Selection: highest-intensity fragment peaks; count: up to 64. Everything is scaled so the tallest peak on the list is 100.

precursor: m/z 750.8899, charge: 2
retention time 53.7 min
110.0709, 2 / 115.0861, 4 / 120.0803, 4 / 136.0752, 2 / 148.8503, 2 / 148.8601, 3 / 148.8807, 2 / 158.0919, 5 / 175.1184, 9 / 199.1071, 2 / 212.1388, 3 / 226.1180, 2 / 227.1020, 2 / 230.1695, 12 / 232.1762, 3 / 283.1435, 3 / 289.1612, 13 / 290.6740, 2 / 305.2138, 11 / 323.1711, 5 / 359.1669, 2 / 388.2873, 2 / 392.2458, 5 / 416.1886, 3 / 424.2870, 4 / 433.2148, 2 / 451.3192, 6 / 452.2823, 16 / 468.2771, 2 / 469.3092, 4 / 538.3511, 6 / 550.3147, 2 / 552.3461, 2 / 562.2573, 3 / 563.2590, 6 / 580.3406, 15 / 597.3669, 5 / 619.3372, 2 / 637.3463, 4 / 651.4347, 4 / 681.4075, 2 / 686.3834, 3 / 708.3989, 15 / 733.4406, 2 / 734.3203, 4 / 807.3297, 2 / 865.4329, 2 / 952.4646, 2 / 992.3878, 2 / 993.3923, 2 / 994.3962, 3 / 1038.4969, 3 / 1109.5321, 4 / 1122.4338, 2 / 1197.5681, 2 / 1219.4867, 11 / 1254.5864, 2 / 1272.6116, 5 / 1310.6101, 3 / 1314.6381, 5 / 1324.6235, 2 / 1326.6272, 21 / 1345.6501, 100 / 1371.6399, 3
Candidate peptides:
1) (tmtpro)-SASSLGGGFGGGSR (prob. 90%)
Mods: a TMTpro tag on the N-terminus | Chemical formula: C56[13C]7H102N18[15N]2O22 | Bond coverage: 6 of 13 | Protein's organism: Homo sapiens | Measured neutral mass: 1499.765 Da | Specificity: one end was not made by the enzyme
Annotated peaks: imm(F) 120.0803, y1-17 158.0919, y1 175.1184, intact tag 305.2138, y4-17 359.1669, b1 392.2458, y5-17 416.1886, y5 433.2148, b3 550.3147, y6-17 563.2590, b4-18 619.3372, b4 637.3463, y9-17 734.3203, y12 1038.4969, y13 1109.5321

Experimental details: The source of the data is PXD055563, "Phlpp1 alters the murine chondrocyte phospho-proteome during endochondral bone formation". Species sampled: Mus musculus. The sample: material: chondrocytes; extract: total protein (unenriched); fraction: 03. Enzyme used for proteolysis: trypsin. Recorded on Orbitrap Fusion Lumos.